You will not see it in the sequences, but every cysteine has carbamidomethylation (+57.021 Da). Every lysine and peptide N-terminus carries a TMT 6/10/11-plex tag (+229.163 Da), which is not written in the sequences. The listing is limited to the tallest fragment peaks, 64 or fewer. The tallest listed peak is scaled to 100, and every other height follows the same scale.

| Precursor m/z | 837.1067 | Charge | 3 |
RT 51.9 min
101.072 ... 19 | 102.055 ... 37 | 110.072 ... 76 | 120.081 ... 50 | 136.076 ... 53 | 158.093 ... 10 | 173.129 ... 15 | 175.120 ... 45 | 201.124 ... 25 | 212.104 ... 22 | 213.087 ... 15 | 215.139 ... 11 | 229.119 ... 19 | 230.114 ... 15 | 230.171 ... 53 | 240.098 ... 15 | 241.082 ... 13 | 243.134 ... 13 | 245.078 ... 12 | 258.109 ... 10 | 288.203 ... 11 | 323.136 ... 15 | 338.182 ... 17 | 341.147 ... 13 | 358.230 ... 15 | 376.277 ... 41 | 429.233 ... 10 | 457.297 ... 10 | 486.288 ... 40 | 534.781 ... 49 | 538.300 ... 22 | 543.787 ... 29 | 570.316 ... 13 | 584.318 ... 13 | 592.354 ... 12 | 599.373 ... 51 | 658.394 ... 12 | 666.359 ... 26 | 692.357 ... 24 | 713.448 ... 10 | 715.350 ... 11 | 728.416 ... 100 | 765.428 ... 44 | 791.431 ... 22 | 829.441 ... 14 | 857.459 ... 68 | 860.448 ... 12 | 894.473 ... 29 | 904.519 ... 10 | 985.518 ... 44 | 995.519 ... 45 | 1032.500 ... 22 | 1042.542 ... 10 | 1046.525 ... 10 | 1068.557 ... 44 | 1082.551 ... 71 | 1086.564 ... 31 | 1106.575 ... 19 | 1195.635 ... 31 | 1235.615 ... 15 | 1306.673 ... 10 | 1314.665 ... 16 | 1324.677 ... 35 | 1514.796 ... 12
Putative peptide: QQLEEQTVELSTEVQSLYR [99%]
Mods: only the fixed ones
Formula: C105[13C]4H178N27[15N]O39
Error: +2.9 ppm
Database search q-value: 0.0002
Residues whose order the peaks leave open: S16-L17
Peak assignments: 728.416 b4 | 1082.551 y9 | 857.459 b5 | 230.171 whole tag | 136.076 immonium Y | 599.373 b3 | 175.120 y1 | 995.519 y8 | 765.428 y6 | 985.518 b6 | 1068.557 b7-H2O | 486.288 b2 | 102.055 immonium E | 1324.677 y11 | 1086.564 b7 | 1195.635 y10 | 894.473 y7 | 666.359 y5 | 201.124 TV internal | 212.104 QT-H2O internal | 538.300 y4 | 101.072 immonium Q | 229.119 VE internal | 338.182 y2 | 230.114 QT internal | 240.098 EQ-H2O internal | 173.129 TV-CO internal | 358.230 b1 | 243.134 LE internal | 1514.796 b11 | 215.139 LE-CO internal | 429.233 VELS internal | 1306.673 y11-H2O | 158.093 y1-NH3 | 258.109 EQ internal

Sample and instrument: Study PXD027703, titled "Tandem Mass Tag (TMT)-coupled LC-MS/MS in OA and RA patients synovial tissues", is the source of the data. The sample analysed here came from Homo sapiens. Sample details: run type: fraction series; material: synovial tissue; mixed groups: rheumatoid arthritis pools and osteoarthritis pools; extract: high pH reversed-phase peptide fraction. Enzyme used for proteolysis: trypsin. Instrument: Q Exactive (fragmentation by HCD).